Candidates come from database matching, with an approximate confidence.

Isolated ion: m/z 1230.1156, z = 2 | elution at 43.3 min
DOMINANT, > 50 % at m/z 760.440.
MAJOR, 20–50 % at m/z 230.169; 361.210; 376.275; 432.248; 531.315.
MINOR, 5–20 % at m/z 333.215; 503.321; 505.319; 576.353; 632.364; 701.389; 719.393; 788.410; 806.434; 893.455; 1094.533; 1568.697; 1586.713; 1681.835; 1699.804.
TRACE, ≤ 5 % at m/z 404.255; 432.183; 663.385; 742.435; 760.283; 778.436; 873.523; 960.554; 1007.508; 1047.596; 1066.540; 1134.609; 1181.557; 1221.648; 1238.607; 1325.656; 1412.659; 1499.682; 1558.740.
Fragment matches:
| m/z | ion |
|---|---|
| 376.275 | y1 |
| 505.319 | y2 |
| 576.353 | y3 |
| 663.385 | y4 |
| 760.440 | y5 |
| 873.523 | y6 |
| 960.554 | y7 |
| 1047.596 | y8 |
| 1134.609 | y9 |
| 1221.648 | y10 |
| 361.210 | b1 |
| 432.248 | b2 |
| 531.315 | b3 |
| 632.364 | b4 |
| 719.393 | b5 |
| 806.434 | b6 |
| 893.455 | b7 |
| 1007.508 | b9 |
| 1094.533 | b10 |
| 1181.557 | b11 |
| 1412.659 | b14 |
| 1499.682 | b15 |
| 1586.713 | b16 |
| 1699.804 | b17 |
| 742.435 | y5-H2O |
| 701.389 | b5-H2O |
| 788.410 | b6-H2O |
| 1568.697 | b16-H2O |
| 333.215 | a1 |
| 404.255 | a2 |
| 503.321 | a3 |
| 778.436 | a6 |
| 1066.540 | a10 |
| 230.169 | whole tag |
Rank 1: (tmt)-MAVTSSSGGSSGSSSSIPSAEK(tmt) (confidence 99%)
Chemical formula: C94[13C]8H173N25[15N]2O40S; Monoisotopic mass: 2458.2263 Da; Matched intensity: 94%; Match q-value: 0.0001; Neutral mass: 2458.217 Da

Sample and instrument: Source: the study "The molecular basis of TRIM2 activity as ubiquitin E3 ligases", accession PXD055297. Species in the dataset: Homo sapiens and Mus musculus. The sample: method: TMT isobaric labelling, high pH reversed-phase fractionation, nanoLC-MS/MS DDA; fraction: fraction 11. Enzymatic digestion was performed using trypsin. Precursors were fragmented using HCD.